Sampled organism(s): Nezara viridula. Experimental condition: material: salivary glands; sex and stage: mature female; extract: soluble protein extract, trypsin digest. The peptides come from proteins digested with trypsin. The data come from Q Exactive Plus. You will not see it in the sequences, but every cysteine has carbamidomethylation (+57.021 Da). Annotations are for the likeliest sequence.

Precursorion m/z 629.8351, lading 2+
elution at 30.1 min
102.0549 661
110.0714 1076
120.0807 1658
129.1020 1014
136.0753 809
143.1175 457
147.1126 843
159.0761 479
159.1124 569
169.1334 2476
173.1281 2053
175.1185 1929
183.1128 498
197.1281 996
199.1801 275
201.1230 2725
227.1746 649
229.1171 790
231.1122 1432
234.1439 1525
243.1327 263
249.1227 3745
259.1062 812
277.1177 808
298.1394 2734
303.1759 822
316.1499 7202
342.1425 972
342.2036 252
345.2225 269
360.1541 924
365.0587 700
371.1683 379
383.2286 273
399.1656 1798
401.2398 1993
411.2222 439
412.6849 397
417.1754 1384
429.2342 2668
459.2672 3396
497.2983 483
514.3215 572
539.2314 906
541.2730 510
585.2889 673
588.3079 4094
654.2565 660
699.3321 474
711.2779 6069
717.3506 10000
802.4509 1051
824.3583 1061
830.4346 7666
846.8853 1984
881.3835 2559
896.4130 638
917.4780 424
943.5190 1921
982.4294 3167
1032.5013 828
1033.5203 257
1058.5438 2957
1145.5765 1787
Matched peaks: y1 +R = 175.1185; y2 +Q = 303.1759; y4 +GV = 459.2672; y5 +E = 588.3079; y6 +E = 717.3506; y7 +L = 830.4346; y8 +L = 943.5190; y9 +D = 1058.5438; y10 +S = 1145.5765; b2 +LS = 201.1230; b3 +D = 316.1499; b4 +L = 429.2342; b2-H2O = 183.1128; b3-H2O = 298.1394; b4-H2O = 411.2222; a2 = 173.1281; a4 = 401.2398; internal LL-CO = 199.1801; internal LL = 227.1746; internal DL = 229.1171; internal LE = 243.1327; internal DLL = 342.2036; imm(E) = 102.0549
Best match: LSDLLEEGVQR
Assignment confidence: 0.99
Formula: C53H91N15O20
Calculated monoisotopic mass: 1257.6565 Da
Precursor error: -0.7 ppm
Intensity explained: 55%
Bonds covered: 9 of 10
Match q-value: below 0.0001
From protein: Arginyl tRNA synthetase N-terminal domain-containing protein (NEZAVI_LOCUS15576, A0A9P0MUT7)
Species: Nezara viridula
Observed mass: 1257.656 Da
Order taken from the database: G8-V9